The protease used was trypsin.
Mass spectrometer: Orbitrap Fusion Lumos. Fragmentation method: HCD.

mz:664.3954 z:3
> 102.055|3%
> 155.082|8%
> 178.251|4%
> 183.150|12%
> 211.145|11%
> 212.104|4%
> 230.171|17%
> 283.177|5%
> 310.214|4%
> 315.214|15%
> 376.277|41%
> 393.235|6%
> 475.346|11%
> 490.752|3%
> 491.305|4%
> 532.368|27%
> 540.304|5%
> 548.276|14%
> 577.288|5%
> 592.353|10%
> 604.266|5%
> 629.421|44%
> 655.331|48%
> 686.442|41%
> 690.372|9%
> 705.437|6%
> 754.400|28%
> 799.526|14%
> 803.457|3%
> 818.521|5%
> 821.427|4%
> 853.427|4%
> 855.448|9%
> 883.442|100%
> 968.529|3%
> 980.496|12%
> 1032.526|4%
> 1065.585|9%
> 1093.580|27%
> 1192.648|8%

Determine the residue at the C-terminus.
Residue: lysine (K).

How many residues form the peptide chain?
It has 14 residues.

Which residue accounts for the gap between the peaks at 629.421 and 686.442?
The spacing of 57.021 matches glycine (G), whose residue mass is 57.021.

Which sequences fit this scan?
#1 [TMT6plex]-YFDVEPLVIGPGVK[TMT6plex]: 99%

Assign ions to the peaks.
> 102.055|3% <imm E>
> 155.082|8% <internal GP>
> 178.251|4% <?>
> 183.150|12% <internal PL-CO>
> 211.145|11% <internal PL>
> 212.104|4% <internal GPG>
> 230.171|17% <cleaved tag>
> 283.177|5% <?>
> 310.214|4% <internal PLV>
> 315.214|15% <y4++>
> 376.277|41% <y1>
> 393.235|6% <b1>
> 475.346|11% <y2>
> 490.752|3% <?>
> 491.305|4% <?>
> 532.368|27% <y3>
> 540.304|5% <b2>
> 548.276|14% <?>
> 577.288|5% <?>
> 592.353|10% <?>
> 604.266|5% <?>
> 629.421|44% <y4>
> 655.331|48% <b3>
> 686.442|41% <y5>
> 690.372|9% <?>
> 705.437|6% <?>
> 754.400|28% <b4>
> 799.526|14% <y6>
> 803.457|3% <?>
> 818.521|5% <?>
> 821.427|4% <?>
> 853.427|4% <?>
> 855.448|9% <a5>
> 883.442|100% <b5>
> 968.529|3% <?>
> 980.496|12% <b6>
> 1032.526|4% <?>
> 1065.585|9% <a7>
> 1093.580|27% <b7>
> 1192.648|8% <b8>

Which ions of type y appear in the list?
y1, y2, y3, y4, y5 and y6.

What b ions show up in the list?
b1, b2, b3, b4, b5, b6, b7 and b8.

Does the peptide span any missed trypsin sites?
None were missed.

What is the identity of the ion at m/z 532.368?
The peak at m/z 532.368 is the ion y3, which here means the last 3 residues (GVK), charge 1+.